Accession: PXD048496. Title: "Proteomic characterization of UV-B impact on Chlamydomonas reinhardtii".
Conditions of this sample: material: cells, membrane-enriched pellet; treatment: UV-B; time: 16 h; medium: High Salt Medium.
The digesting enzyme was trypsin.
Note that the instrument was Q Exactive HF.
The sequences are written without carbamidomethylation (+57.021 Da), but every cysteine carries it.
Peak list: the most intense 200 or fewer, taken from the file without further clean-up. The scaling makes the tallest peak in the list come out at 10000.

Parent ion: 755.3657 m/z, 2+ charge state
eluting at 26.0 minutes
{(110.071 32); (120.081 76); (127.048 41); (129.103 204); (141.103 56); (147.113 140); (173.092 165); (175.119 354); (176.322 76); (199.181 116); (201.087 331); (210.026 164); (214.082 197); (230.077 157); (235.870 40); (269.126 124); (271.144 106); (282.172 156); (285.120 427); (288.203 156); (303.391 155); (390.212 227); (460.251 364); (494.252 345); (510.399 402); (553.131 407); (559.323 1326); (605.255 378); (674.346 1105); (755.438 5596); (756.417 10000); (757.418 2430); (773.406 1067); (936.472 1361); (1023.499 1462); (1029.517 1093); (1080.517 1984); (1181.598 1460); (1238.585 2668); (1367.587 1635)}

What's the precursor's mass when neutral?
Neutral mass: 1508.717 Da; formula: (m/z − 1.00728) × 2.

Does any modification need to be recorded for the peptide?
The answer is no.

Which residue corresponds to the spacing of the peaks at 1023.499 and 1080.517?
The peaks are 57.018 apart, matching glycine (G) with residue mass 57.021.

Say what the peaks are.
y12 = 1238.585; y10 = 1080.517; y9 = 1023.499; y11 = 1181.598; y8 = 936.472; y5 = 559.323; y6 = 674.346; y7 = 773.406; y4 = 460.251; y1 = 175.119; b2 = 201.087; a2 = 173.092

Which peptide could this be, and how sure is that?
AEAGTGSYVDVGLDR, 99%

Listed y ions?
y1, y4, y5, y6, y7, y8, y9, y10, y11 and y12.

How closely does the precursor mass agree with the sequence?
Calculated m/z 755.3626 implies an error of +4.1 ppm.

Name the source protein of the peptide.
Uncharacterized protein (CHLRE_16g670617v5, A8JBE3), residues 182 to 196.

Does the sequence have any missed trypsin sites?
No missed cleavages.